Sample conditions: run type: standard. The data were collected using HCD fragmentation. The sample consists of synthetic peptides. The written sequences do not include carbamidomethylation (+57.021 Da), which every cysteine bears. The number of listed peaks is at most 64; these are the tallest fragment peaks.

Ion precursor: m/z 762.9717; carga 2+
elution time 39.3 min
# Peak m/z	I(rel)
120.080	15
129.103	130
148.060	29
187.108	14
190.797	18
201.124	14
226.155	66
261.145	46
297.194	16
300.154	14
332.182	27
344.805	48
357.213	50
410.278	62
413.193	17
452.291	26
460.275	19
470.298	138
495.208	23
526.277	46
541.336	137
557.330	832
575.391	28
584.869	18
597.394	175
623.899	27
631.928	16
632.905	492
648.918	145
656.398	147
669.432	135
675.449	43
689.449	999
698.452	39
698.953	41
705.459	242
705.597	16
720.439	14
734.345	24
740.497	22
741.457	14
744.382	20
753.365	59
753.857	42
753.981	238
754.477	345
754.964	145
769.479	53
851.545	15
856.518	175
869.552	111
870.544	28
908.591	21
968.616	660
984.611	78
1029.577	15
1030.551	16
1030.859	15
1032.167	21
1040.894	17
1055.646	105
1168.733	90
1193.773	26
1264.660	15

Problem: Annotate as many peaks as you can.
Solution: 148.060 is y1, 261.145 is y2, 332.182 is y3, 460.275 is y4, 557.330 is y5, 656.398 is y6, 769.479 is y7, 856.518 is y8, 984.611 is y9, 1055.646 is y10, 1168.733 is y11, 584.869 is y11(2+), 648.918 is y12(2+), 705.459 is y13(2+), 357.213 is b3, 470.298 is b4, 541.336 is b5, 669.432 is b6, 869.552 is b8, 968.616 is b9, 1193.773 is b11, 632.905 is b12(2+), 689.449 is b13(2+), 452.291 is b4-H2O, 851.545 is b8-H2O, 623.899 is b12-H2O(2+), 201.124 is a2, 226.155 is int. PK, 297.194 is int. PKA, 410.278 is int. PKAL

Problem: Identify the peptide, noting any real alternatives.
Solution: DLKLAKSLVPKALE
Conf.: confident

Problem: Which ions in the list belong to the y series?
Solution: y1, y2, y3, y4, y5, y6, y7, y8, y9, y10, y11, y12 and y13.

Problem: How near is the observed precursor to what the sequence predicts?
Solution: Calculation gives m/z 762.9716, hence an error of +0.1 ppm.